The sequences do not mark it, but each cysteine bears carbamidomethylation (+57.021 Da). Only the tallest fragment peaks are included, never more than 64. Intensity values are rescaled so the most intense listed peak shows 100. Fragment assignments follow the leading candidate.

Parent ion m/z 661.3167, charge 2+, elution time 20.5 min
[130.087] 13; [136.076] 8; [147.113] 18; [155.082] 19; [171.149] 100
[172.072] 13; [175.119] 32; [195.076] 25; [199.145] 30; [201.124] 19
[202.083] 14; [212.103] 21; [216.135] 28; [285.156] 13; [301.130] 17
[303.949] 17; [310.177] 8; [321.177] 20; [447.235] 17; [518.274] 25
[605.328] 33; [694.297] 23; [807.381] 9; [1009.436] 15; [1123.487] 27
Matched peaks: 130.087 [y1-NH3], 136.076 [imm Y], 147.113 [y1], 171.149 [a2], 199.145 [b2], 201.124 [LS internal], 202.083 [NS internal], 301.130 [HY internal], 310.177 [y2], 447.235 [y3], 694.297 [y5], 807.381 [y6], 1009.436 [y8], 1123.487 [y9]
Call: VVNSDLSCHYK
How sure: 0.99
Competing matches: -
Mass error: +4.2 ppm
Bonds covered: 7 of 10
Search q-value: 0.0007

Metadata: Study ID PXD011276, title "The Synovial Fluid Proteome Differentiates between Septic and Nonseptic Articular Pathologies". The sample under study is from Equus caballus. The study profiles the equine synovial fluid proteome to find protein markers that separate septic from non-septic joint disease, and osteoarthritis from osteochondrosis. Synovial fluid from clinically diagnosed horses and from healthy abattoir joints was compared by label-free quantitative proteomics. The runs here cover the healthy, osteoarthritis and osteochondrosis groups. Protease used: trypsin. MS instrument: Q Exactive.